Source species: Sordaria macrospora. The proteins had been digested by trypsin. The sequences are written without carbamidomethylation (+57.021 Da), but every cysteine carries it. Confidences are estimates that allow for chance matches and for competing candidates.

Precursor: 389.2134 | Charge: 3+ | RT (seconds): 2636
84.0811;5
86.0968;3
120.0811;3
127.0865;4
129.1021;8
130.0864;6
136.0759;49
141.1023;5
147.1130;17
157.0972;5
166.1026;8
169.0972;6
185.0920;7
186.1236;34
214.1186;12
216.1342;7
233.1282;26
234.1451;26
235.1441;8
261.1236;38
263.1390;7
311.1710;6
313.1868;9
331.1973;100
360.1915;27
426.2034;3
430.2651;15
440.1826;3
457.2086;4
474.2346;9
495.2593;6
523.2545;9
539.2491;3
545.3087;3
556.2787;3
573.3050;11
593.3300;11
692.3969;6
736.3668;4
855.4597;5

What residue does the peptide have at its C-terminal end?
That is lysine (K).

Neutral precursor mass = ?
1164.618 Da, calculated as (m/z − 1.00728) × 3.

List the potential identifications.
NVPYVYVPSK
Certainty: 99%
Other contenders: -

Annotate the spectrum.
84.08 -> imm(K-NH3) | 129.10 -> y1-H2O+ | 130.09 -> y1-NH3+ | 136.08 -> imm(Y) | 147.11 -> y1+ | 157.10 -> y3-H2O++ | 166.10 -> y3++ | 185.09 -> int. PS | 186.12 -> a2+ | 214.12 -> b2+ | 216.13 -> y2-H2O+ | 233.13 -> int. PY-CO | 234.15 -> y2+ | 235.14 -> int. YV-CO | 261.12 -> int. PY | 263.14 -> int. YV | 311.17 -> b3+ | 313.19 -> y3-H2O+ | 331.20 -> y3+ | 360.19 -> int. VPY | 426.20 -> int. YVY | 430.27 -> y4+ | 457.21 -> b4-NH3+ | 474.23 -> b4+ | 523.25 -> int. PYVY | 545.31 -> a5+ | 556.28 -> b5-NH3+ | 573.31 -> b5+ | 593.33 -> y5+ | 692.40 -> y6+ | 736.37 -> b6+ | 855.46 -> y7+

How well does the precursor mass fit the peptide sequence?
Against the calculated m/z of 389.2132, the error is +0.4 ppm.